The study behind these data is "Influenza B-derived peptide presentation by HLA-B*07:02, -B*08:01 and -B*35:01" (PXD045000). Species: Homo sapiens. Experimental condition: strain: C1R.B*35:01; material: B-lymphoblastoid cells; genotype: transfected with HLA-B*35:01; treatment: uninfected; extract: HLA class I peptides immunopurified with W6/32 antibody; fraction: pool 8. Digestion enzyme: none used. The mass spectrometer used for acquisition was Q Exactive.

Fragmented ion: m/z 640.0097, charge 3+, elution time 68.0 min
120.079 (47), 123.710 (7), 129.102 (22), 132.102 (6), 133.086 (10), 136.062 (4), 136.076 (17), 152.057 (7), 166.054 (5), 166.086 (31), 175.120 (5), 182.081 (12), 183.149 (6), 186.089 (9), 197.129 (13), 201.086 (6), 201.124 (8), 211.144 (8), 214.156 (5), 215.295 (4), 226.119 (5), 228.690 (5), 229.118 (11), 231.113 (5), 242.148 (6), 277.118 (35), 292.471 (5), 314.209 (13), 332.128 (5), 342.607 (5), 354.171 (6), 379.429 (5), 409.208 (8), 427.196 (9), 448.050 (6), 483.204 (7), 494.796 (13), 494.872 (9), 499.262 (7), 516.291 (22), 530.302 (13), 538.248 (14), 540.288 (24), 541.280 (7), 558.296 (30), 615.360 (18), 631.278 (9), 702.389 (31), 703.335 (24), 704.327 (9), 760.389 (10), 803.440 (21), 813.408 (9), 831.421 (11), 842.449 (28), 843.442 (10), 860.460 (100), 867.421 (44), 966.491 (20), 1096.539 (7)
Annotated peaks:
175.120,y1
516.291,y4
615.360,y5
702.389,y6
803.440,y7
860.460,y8
242.148,b2
760.389,b6
831.421,b7
499.262,y4-NH3
842.449,y8-H2O
843.442,y8-NH3
354.171,b3-NH3
483.204,b4-NH3
813.408,b7-H2O
214.156,a2
120.079,F immonium
Sequence: QLEEFLANIGTSVQNVR (0.99)
Chemical formula: C83H136N24O28
Calculated mass: 1916.9956 Da
Mass error: +6.1 ppm
Explained intensity: 40%
Bonds covered: 9 of 16
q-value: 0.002
Organism: Homo sapiens
Order not shown by the fragments: Q1-L2, E3-L6, N8-I9, Q14-V16